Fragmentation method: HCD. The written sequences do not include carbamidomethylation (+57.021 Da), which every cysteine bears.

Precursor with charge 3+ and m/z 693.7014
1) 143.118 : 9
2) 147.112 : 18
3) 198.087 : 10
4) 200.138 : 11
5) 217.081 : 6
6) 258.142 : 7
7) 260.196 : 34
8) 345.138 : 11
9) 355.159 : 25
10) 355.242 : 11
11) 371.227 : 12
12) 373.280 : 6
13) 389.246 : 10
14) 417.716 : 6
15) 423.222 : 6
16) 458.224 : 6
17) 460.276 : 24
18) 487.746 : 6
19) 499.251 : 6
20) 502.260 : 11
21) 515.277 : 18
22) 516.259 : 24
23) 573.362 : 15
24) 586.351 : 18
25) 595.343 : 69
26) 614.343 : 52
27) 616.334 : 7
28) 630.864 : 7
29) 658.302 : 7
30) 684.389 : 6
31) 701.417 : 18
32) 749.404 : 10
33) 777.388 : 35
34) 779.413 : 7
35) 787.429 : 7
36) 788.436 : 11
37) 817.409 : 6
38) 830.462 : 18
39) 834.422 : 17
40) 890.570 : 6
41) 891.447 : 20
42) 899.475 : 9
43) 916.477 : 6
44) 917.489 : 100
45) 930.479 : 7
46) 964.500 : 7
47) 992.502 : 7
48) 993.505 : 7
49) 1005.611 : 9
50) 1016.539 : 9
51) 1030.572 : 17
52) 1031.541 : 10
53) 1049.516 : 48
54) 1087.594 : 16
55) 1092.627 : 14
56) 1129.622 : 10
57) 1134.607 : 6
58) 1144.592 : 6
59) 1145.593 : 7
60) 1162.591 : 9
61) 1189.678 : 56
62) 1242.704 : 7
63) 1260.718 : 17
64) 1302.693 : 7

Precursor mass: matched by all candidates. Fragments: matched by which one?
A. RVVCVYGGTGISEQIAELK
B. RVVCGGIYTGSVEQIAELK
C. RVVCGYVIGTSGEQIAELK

A; RVVCVYGGTGISEQIAELK. b and y ions with a match: 21 for A, 10 for B and 12 for C.

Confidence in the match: almost certain
Ion assignments:
y1: 147.112
y2: 260.196
y3: 389.246
y4: 460.276
y5: 573.362
y6: 701.417
y7: 830.462
y8: 917.489
y9: 1030.572
y10: 1087.594
y13: 1302.693
b3: 355.242
b4: 515.277
b4 2+: 258.142
b5: 614.343
b7: 834.422
b7 2+: 417.716
b8: 891.447
b9: 992.502
b10: 1049.516
b11: 1162.591
y3-H2O: 371.227
y6-NH3: 684.389
y8-H2O: 899.475
b7-NH3: 817.409
b9-H2O 2+: 487.746
b10-H2O 2+: 516.259
b11-H2O: 1144.592
b11-NH3: 1145.593
a5: 586.351
a9: 964.500
a11: 1134.607
int(SE): 217.081
int(SEQ): 345.138
int(ISEQ): 458.224
b9 isotope: 993.505